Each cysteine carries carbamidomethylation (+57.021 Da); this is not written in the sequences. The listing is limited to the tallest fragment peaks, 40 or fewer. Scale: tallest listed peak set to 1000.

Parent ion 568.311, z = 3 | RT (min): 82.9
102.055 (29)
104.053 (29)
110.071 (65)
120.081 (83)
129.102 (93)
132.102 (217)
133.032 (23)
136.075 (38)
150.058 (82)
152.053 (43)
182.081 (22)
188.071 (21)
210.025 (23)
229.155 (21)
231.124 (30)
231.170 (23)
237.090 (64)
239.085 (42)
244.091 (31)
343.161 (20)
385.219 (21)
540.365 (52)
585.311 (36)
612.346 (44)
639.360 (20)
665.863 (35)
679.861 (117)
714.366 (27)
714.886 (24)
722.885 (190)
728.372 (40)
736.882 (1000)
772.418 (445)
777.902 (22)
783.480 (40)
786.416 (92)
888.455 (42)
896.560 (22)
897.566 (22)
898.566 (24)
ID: IRDLNFEVRSGANVL, probability 90%
Modifications: none | Chemical formula: C74H123N23O23 | Calculated monoisotopic mass: 1701.9162 Da | Share of listed intensity explained: 53% | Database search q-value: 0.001 | Protein match: ATP-binding cassette sub-family D member 3 (ABCD3, P28288) | Position in protein: 456-470 | Protein's organism: Homo sapiens | Order not shown by the fragments: I1-D3, L4-N5, F6-E7, V8-A12
Peak identities: {"102.055": "imm(E)", "120.081": "imm(F)", "132.102": "y1", "231.170": "y2", "343.161": "int(DLN)", "385.219": "b3", "612.346": "b5", "679.861": "b12++", "728.372": "b13-NH3++", "736.882": "b13++", "777.902": "b14-NH3++", "786.416": "b14++", "888.455": "b7"}

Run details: Derived from Homo sapiens. Recorded for this sample: material: prefrontal cortex, sarkosyl-insoluble filament extract; clinical group: FTLD-TDP type C; extract: sarkosyl-insoluble, chymotrypsin digest; fraction: 4. Digestion was done with chymotrypsin. Which instrument and fragmentation? Q Exactive Plus and HCD.